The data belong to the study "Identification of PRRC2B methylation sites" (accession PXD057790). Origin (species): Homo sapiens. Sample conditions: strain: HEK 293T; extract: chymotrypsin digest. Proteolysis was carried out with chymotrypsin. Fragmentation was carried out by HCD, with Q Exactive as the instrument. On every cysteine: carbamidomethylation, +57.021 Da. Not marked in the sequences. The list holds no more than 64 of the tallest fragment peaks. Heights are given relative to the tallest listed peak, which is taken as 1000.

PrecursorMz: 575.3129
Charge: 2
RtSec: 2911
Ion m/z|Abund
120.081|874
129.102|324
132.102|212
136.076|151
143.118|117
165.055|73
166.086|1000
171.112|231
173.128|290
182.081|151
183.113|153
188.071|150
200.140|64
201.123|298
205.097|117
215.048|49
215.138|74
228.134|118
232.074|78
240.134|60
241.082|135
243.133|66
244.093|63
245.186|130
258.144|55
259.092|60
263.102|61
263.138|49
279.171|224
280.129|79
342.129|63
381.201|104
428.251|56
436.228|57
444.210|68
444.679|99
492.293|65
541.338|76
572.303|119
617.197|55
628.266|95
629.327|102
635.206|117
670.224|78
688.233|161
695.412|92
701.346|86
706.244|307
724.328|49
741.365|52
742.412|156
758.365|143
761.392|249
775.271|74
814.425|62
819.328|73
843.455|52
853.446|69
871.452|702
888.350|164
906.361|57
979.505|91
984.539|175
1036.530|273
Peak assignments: 120.08: imm(F), 143.12: a(2), 166.09: y(1), 171.11: b(2), 200.14: a(3), 215.14: LE-CO internal, 228.13: b(3), 240.13: EK-H2O internal, 243.13: LE internal, 258.14: EK internal, 279.17: y(2), 428.25: EKGL internal, 436.23: b(9)²⁺, 444.21: b(5), 572.30: b(6), 629.33: b(7), 742.41: b(8), 843.46: a(9), 853.45: b(9)-H2O, 871.45: b(9), 979.51: y(9), 984.54: b(10), 1036.53: y(10)
Proposed peptide: LGGSEKGLELF
Est. probability: 0.99
Calculated monoisotopic mass: 1148.6077 Da | Precursor mass error: +3.0 ppm | Taxon: Homo sapiens | Measured neutral mass: 1148.611 Da